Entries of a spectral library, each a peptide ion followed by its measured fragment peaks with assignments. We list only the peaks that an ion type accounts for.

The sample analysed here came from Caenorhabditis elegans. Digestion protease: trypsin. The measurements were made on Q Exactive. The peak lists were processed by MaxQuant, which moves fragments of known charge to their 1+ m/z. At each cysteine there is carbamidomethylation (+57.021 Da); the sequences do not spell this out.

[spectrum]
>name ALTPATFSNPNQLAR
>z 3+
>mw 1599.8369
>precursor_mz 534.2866
|| m/z (Th) || INTENSITY || ion ||
|| 157.133 || 86 || a(2) ||
|| 175.118 || 26 || y(1) ||
|| 185.129 || 39 || b(2) ||
|| 270.145 || 40 || internal TPA ||
|| 487.296 || 24 || y(4) ||
|| 601.343 || 20 || y(5) ||
|| 681.368 || 24 || y(6)-NH3 ||
|| 684.367 || 30 || b(7)-H2O ||
|| 698.397 || 100 || y(6) ||
|| 812.444 || 20 || y(7) ||
|| 899.480 || 13 || y(8) ||
|| 1147.579 || 16 || y(10) ||
Match confidence: 99%